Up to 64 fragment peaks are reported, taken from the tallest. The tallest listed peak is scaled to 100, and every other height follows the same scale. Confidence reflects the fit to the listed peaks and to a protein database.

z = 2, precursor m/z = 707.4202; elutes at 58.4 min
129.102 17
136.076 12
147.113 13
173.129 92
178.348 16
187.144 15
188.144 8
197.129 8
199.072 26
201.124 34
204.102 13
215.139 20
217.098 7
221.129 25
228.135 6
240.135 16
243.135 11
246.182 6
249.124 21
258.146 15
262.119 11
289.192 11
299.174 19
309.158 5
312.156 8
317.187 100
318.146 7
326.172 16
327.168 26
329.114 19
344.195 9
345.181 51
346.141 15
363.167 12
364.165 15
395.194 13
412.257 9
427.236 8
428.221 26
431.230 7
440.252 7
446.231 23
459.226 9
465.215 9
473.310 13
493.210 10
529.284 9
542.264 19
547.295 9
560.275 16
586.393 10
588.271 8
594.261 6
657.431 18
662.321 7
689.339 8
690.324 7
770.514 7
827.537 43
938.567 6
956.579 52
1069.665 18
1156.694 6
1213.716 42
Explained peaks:
129.102	y1-H2O
147.113	y1
173.129	a2
201.124	b2
215.139	int. IE-CO
228.135	int. LN
240.135	b3-H2O
243.135	int. IE
246.182	y2
258.146	b3
299.174	int. ALN
327.168	b4-H2O
345.181	b4
412.257	int. LALN
440.252	b5-H2O
473.310	y4
586.393	y5
657.431	y6
770.514	y7
827.537	y8
938.567	y9-H2O
956.579	y9
1069.665	y10
1156.694	y11
1213.716	y12
Top candidate: SIGSIEGLALNLVK
Match probability: 99%
Not ruled out: none
Precursor error: +1.4 ppm | Matched intensity: 49% | Cleavages seen: 11 of 13 | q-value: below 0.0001 | Protein: OVARIAN TUMOR DOMAIN-containing deubiquitinating enzyme 2 (OTU2, Q9LPT6) | Residues: 148-161 | Protein's organism: Arabidopsis thaliana | Neutral mass: 1412.826 Da | Order not shown by the fragments: S1-I2, N11-L12

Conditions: The sample material stems from Arabidopsis thaliana. Label-free proteomics of Arabidopsis seedlings overexpressing AtYchF1 or AtRPS7 in their respective knockdown mutant backgrounds. Lines expressing interaction-deficient mutant forms are included to assess the functional significance of the YchF1–RPS7 interaction, with Columbia wild type as a control. Recorded for this sample: material: whole seedlings; time: 11 days old. Digestion of the proteins employed trypsin. MS/MS on Orbitrap Fusion Lumos, fragmentation by HCD.